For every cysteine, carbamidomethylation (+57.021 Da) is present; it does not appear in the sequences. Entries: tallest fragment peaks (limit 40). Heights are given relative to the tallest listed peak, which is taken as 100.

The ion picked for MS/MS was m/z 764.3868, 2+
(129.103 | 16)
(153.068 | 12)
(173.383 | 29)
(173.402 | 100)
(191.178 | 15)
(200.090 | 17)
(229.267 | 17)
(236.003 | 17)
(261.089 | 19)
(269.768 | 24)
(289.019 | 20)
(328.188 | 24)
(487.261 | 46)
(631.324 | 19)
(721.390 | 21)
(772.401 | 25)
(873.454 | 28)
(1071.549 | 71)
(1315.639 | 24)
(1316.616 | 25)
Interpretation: VLDEPTTGLDPQSR (confidence 0.90)
Formula: C64H106N18O25
Calculated monoisotopic mass: 1526.7577 Da
Explained intensity: 38%
Bonds covered: 6 of 13
Protein match: Daunorubicin/doxorubicin resistance ATP-binding protein DrrA (drrA2, A0A0D8FUL0)
Position in protein: 167-180
Cleavage: one end was not made by the enzyme
Residues whose order the peaks leave open: V1-L2, P5-T6, G8-D10, P11-R14
Peak annotations: b(3) 328.188 | y(4) 487.261 | y(7) 772.401 | y(8) 873.454 | y(10) 1071.549 | y(12) 1315.639

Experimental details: Origin (species): Ferrimicrobium acidiphilum DSM 19497. Experimental condition: run type: fraction series; strain: DSM 19497; material: cells; fraction: basic reverse phase fraction 05. Proteolytic enzyme: trypsin. The instrument was Orbitrap Fusion, and the fragmentation method was HCD.